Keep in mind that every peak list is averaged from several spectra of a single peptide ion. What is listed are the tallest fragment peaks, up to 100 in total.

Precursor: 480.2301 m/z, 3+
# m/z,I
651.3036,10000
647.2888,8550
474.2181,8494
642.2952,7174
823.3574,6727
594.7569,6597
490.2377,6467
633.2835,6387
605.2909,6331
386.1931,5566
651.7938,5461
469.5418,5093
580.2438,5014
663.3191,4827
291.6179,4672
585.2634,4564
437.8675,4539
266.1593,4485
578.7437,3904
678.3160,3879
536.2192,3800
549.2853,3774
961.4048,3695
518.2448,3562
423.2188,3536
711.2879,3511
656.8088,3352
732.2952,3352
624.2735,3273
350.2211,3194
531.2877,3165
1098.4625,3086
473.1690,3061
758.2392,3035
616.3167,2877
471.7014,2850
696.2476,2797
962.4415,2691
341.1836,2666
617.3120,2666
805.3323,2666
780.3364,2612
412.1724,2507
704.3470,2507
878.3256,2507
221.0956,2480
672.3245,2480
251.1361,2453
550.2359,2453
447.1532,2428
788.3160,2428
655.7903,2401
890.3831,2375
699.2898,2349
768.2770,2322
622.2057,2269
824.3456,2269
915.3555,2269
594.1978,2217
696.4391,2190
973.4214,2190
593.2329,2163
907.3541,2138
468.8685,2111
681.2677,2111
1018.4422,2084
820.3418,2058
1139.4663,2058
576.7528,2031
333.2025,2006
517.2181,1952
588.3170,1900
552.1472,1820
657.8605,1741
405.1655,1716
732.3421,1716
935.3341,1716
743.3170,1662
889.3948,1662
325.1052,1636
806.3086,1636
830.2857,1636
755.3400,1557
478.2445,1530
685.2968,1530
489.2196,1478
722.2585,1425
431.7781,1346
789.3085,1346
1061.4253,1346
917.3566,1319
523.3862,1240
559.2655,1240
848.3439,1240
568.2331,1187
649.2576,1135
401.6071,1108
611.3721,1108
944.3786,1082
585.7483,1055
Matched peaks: y3 +GHK = 341.1836, y4 +H = 478.2445, y5 +A = 549.2853, y6 +N = 663.3191, y7 +C(+57.02) = 823.3574, y7²⁺ = 412.1724, y10²⁺ +VEH = 594.7569, y11²⁺ +I = 651.3036, b3 +HIV = 350.2211, b5 +EH = 616.3167, b7 +C(+57.02)N = 890.3831, b8 +A = 961.4048, b9 +H = 1098.4625, y2-H2O = 266.1593, y7-NH3 = 806.3086, y9-H2O²⁺ = 536.2192, y10-H2O²⁺ = 585.7483, y11-H2O²⁺ = 642.2952, b8-NH3 = 944.3786, a5 = 588.3170, p-H2O³⁺ = 474.2181
Peptide: HIVEHC(+57.02)NAHGHK
Confidence: almost certain
Chemical formula: C60H91N23O17S; Explained intensity: 28%; Cleavages seen: 8 of 11

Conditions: Source species: Zea mays. Fragmentation mode: CID.